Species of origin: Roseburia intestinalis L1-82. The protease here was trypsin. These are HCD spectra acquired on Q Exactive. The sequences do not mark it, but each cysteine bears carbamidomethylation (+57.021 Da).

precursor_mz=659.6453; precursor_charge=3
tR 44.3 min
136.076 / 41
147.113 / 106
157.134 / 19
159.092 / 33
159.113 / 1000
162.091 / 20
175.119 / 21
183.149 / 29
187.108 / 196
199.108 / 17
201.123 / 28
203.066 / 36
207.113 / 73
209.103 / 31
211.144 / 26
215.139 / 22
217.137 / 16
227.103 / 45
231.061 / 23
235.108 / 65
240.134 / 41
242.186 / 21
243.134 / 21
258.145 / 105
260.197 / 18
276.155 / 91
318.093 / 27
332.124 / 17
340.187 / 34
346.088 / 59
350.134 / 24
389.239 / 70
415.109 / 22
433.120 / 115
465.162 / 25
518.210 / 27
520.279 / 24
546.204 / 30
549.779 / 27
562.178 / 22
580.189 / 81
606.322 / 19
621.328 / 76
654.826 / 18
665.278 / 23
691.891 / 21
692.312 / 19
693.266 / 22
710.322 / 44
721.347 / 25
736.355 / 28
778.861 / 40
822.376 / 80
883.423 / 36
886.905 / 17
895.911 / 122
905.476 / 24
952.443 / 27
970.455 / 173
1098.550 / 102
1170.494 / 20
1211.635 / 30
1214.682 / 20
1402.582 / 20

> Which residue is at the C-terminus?
Lysine, written K.

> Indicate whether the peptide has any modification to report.
No modifications to list.

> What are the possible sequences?
SVFSDDDIKSFDTMLEK, high, 99%

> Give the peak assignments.
ion	m/z
y1	147.113
a2	159.113
b2	187.108
internal-SD	203.066
internal-FS-28	207.113
internal-LE-28	215.139
internal-DD	231.061
internal-FS	235.108
internal-IK	242.186
internal-LE	243.134
y2-18	258.145
y2	276.155
internal-SDD	318.093
internal-FSD-18	332.124
internal-DDD	346.088
internal-FSD	350.134
y3	389.239
internal-SDDD	433.120
internal-FSDD	465.162
y4	520.279
y9^2	549.779
y10^2	606.322
y5	621.328
y11-18^2	654.826
y12^2	721.347
y6	736.355
y13^2	778.861
y14^2	822.376
y7	883.423
y15-18^2	886.905
y15^2	895.911
y8-18	952.443
y8	970.455
y9	1098.550
y10	1211.635

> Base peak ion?
The ion a2 gives the peak at m/z 159.113; it corresponds to the first 2 residues (SV), charge 1+, minus CO.

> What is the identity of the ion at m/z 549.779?
The ion y9^2 accounts for m/z 549.779: the last 9 residues (KSFDTMLEK), charge 2+.

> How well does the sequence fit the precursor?
Against the calculated m/z of 659.6434, the error is +2.8 ppm.